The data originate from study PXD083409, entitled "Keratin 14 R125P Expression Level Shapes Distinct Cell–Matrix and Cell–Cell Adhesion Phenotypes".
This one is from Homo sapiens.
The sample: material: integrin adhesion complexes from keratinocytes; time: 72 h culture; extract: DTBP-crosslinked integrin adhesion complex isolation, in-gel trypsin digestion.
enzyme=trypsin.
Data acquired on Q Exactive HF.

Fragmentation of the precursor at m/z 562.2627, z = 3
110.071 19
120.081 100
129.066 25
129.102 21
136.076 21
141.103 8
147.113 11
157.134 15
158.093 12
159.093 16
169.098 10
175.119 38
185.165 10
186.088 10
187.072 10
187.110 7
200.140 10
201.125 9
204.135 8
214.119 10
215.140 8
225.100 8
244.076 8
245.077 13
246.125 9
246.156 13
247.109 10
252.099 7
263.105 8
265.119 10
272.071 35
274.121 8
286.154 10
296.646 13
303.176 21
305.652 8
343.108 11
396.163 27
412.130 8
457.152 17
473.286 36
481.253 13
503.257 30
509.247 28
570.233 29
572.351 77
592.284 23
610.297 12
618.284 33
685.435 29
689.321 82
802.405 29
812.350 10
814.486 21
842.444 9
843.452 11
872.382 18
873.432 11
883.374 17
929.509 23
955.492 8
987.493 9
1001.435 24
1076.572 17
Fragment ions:
y1+	175.119
y2+	303.176
y4+	503.257
y5+	618.284
y6+	689.321
y7+	802.405
y8+	873.432
y9+	987.493
b2+	272.071
b3+	343.108
b4+	457.152
b5+	570.233
b8+	883.374
y1-NH3+	158.093
y2-NH3+	286.154
a2+	244.076
Peptide call: (pyro)-QC(cam)ANLQNAIADAEQR [high]
Modifications: cyclisation to pyroglutamate on the N-terminus and carbamidomethylation on C2
Formula: C67H109N23O26S
Monoisotopic mass: 1683.7635 Da
Precursor mass error: +1.7 ppm
Backbone bonds with an ion: 12 of 14
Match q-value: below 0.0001
Protein: Keratin, type II cytoskeletal 5 (KRT5, P13647)
Residues whose order the peaks leave open: Q1-C2, A12-E13